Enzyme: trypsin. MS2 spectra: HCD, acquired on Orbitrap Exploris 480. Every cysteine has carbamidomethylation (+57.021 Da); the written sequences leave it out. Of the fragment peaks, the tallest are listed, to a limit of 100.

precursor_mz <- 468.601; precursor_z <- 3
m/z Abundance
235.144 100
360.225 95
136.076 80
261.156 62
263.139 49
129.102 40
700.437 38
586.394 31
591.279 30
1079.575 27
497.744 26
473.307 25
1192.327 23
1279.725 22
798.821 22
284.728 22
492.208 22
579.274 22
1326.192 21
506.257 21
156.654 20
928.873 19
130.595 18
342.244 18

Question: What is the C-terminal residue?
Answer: Residue: lysine (K).

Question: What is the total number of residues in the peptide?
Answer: Peptide length = 12 residues.

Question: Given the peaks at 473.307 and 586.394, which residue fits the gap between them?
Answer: It works out to 113.087, which fits leucine or isoleucine (L/I) (residue mass 113.084).

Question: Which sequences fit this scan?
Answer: YVVDNLNLIVNK
Probability: 99%

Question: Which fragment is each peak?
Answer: 129.102 (y1-H2O) | 136.076 (immonium Y) | 235.144 (a2) | 261.156 (y2) | 263.139 (b2) | 360.225 (y3) | 473.307 (y4) | 586.394 (y5) | 591.279 (b5) | 700.437 (y6)

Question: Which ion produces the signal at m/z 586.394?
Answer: The peak at m/z 586.394 belongs to y5, i.e. the last 5 residues (LIVNK), charge 1+.